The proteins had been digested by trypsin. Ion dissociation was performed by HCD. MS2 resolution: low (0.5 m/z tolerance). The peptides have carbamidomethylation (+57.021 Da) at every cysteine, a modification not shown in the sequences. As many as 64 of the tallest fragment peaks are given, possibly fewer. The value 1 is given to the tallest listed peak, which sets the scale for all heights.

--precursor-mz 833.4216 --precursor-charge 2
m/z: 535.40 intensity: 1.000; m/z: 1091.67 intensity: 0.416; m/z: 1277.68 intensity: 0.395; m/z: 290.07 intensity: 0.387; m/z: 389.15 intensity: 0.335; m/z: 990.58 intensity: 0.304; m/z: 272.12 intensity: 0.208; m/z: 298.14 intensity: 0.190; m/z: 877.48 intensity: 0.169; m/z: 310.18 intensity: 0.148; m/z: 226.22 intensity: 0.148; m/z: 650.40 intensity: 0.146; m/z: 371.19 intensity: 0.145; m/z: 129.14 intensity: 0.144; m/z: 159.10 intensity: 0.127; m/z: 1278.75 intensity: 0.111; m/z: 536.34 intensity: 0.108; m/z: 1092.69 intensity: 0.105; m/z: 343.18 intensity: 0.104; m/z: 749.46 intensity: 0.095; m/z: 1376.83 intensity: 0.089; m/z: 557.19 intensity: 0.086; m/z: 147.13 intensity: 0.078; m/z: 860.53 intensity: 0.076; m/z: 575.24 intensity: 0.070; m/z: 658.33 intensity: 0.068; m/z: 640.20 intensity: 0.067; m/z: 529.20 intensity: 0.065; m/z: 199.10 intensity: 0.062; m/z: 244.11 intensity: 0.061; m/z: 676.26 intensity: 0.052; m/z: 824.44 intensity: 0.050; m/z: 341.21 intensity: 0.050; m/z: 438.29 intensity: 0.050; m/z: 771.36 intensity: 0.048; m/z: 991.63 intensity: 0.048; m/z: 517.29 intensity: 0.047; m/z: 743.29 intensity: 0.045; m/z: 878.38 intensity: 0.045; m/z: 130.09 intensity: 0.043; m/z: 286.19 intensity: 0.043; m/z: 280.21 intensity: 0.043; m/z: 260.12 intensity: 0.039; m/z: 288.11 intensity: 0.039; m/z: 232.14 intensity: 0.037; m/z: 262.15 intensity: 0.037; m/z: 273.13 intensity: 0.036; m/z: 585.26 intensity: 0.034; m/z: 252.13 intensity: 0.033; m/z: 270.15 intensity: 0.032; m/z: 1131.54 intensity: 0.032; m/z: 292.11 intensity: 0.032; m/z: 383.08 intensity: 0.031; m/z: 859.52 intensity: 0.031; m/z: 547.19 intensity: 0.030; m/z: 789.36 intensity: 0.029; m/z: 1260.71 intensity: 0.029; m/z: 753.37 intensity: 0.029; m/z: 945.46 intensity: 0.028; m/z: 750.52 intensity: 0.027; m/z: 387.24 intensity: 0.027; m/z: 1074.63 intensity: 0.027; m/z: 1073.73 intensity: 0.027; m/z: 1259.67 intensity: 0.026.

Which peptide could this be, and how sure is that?
#1 ECVWTLQVDPKYK 99%

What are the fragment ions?
535.40,y4
1091.67,y9
1277.68,y10
290.07,b2
389.15,b3
990.58,y8
272.12,b2-H2O
877.48,y7
310.18,y2
650.40,y5
371.19,b3-H2O
129.14,y1-H2O
159.10,W immonium
1278.75,y10 isotope
536.34,y4 isotope
1092.69,y9 isotope
749.46,y6
1376.83,y11
557.19,b4-H2O
147.13,y1
860.53,y7-NH3
575.24,b4
658.33,b5-H2O
676.26,b5
824.44,precursor-H2O^2+
438.29,y3
771.36,b6-H2O
991.63,y8 isotope
517.29,y4-H2O
878.38,y7 isotope
262.15,a2
1131.54,b9
292.11,y2-H2O
859.52,y7-H2O
547.19,a4
789.36,b6
1260.71,y10-NH3
750.52,y6 isotope
1074.63,y9-NH3
1073.73,y9-H2O
1259.67,y10-H2O

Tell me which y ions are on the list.
y1, y2, y3, y4, y5, y6, y7, y8, y9, y10 and y11.

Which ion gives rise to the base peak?
That peak, m/z 535.40, is y4: the last 4 residues (PKYK), charge 1+.